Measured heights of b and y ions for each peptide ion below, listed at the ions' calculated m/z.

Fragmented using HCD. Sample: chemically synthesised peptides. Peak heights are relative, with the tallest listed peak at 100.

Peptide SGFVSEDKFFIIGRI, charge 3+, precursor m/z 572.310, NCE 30
132.10 34 y1
145.06 6 b2
292.13 54 b3
345.22 31 y3
391.20 8 b4
458.31 59 y4
554.83 18 y9++
571.39 38 y5
619.35 7 y10++
662.87 100 y11++
712.40 52 y12++
718.46 33 y6
785.94 12 y13++
814.45 14 y14++
865.53 29 y7
997.46 9 b9
1144.53 7 b10

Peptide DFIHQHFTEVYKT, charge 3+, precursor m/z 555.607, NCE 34
120.07 88 y1
248.16 69 y2
263.10 86 b2
370.69 2 y6++
376.19 35 b3
389.69 35 b6++
411.22 22 y3
463.22 20 b7++
510.29 9 y4
512.76 3 y8++
513.25 17 b4
513.74 28 b8++
576.79 2 y9++
578.26 100 b9++
627.80 25 b10++
639.33 10 y5
641.30 19 b5
645.32 18 y10++
701.86 9 y11++
709.33 2 b11++
740.38 13 y6
778.36 27 b6
887.45 6 y7
925.43 5 b7
1024.51 5 y8
1026.48 2 b8
1155.52 3 b9

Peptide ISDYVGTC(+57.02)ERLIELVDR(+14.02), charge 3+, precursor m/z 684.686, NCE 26
189.13 4 y1
201.12 11 b2
316.15 11 b3
479.21 6 b4
514.32 1 y8++
516.31 1 y4
578.28 4 b5
591.27 1 b10++
645.36 4 y5
658.85 4 y10++
709.38 10 y11++
737.89 100 y12++
787.42 46 y13++
868.95 26 y14++
926.47 59 y15++
969.98 68 y16++

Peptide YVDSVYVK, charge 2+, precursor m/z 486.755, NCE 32
147.11 15 y1
246.18 23 y2
263.14 20 b2
378.17 5 b3
409.24 27 y3
465.20 32 b4
508.31 5 y4
564.27 10 b5
595.34 21 y5
710.37 100 y6
809.44 31 y7

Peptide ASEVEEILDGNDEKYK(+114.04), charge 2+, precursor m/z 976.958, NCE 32
159.08 7 b2
288.12 39 b3
387.19 22 b4
516.23 17 b5
552.31 24 y3
645.27 28 b6
681.36 22 y4
758.36 14 b7
796.38 11 y5
871.44 2 b8
910.43 10 y6
967.45 71 y7
1082.47 78 y8
1195.56 100 y9
1308.64 35 y10
1437.69 25 y11
1566.73 21 y12
1665.80 3 y13

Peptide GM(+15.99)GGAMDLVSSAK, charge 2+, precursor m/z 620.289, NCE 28
147.11 4 y1
205.06 37 b2
218.15 4 y2
262.09 9 b3
305.18 8 y3
319.11 5 b4
390.14 8 b5
392.21 32 y4
425.72 4 y8++
461.24 1 y9++
491.28 15 y5
518.26 1 y11++
521.18 3 b6
591.78 8 y12++
604.37 14 y6
636.21 1 b7
719.39 32 y7
749.30 3 b8
848.36 2 b9
850.43 36 y8
921.47 14 y9
978.49 16 y10
1035.51 100 y11

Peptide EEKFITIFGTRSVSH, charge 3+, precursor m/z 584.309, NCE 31
156.08 100 y1
243.11 20 y2
259.09 6 b2
372.19 4 y7++
387.19 4 b3
429.21 2 y4
445.73 28 y8++
502.27 18 y9++
534.26 10 b4
552.79 52 y10++
585.31 2 y5
609.34 46 y11++
647.34 4 b5
682.87 38 y12++
686.36 4 y6
705.37 2 b12++
743.38 26 y7
746.92 14 y13++
748.39 2 b6
798.43 4 b14++
890.45 30 y8
1003.53 6 y9
1104.58 10 y10